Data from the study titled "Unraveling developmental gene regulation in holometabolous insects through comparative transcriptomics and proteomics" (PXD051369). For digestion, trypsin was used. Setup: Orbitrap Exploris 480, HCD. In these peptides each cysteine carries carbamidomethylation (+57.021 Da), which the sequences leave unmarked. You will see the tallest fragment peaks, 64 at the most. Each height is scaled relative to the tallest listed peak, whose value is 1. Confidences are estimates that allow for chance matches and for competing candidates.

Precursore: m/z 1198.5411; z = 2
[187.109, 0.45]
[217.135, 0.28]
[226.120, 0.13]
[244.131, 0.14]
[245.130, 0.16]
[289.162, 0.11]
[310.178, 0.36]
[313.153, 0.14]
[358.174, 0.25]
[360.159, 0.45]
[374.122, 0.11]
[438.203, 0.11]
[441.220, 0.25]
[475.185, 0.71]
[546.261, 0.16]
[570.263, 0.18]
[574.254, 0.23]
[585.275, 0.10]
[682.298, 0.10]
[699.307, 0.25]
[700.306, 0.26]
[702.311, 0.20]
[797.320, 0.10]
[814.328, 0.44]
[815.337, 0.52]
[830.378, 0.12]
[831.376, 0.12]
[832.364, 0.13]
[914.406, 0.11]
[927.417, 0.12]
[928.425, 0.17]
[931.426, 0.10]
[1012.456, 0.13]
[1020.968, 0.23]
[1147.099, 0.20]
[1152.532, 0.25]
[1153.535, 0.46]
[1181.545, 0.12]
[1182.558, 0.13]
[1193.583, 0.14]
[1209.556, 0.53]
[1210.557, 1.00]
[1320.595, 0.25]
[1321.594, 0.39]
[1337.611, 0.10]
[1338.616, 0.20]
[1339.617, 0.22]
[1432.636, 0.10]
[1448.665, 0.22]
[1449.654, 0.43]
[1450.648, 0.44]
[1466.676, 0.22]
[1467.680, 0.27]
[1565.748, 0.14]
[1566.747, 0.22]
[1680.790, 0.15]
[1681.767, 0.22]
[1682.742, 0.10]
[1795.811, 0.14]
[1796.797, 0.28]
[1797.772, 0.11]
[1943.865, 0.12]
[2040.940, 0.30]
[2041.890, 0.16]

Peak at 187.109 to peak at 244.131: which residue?
They sit 57.022 apart, and that matches glycine (G) (residue mass 57.021).

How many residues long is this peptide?
The peptide has 21 residues.

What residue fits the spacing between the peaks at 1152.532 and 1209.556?
A gap of 57.024 fits glycine (G), residue mass 57.021.

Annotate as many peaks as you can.
310.18 [y2] | 441.22 [y3] | 570.26 [y4] | 699.31 [y5] | 814.33 [y6] | 927.42 [y7] | 1152.53 [y9] | 1209.56 [y10] | 1337.61 [y11] | 187.11 [b2] | 244.13 [b3] | 358.17 [b4] | 931.43 [b9] | 1320.60 [y11-NH3] | 831.38 [y14-H2O++] | 226.12 [b3-H2O] | 438.20 [b5-NH3] | 585.28 [b6-NH3] | 1565.75 [b15-NH3] | 360.16 [internal PFD] | 374.12 [internal DEE] | 475.19 [internal PFDD] | 574.25 [internal PFDDV] | 702.31 [internal PFDDVQ] | 1321.59 [y11-NH3 iso1] | 1566.75 [b15-NH3 iso1]

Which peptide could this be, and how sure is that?
SVGNPFDDVQQGPQIDEEMYK - near certain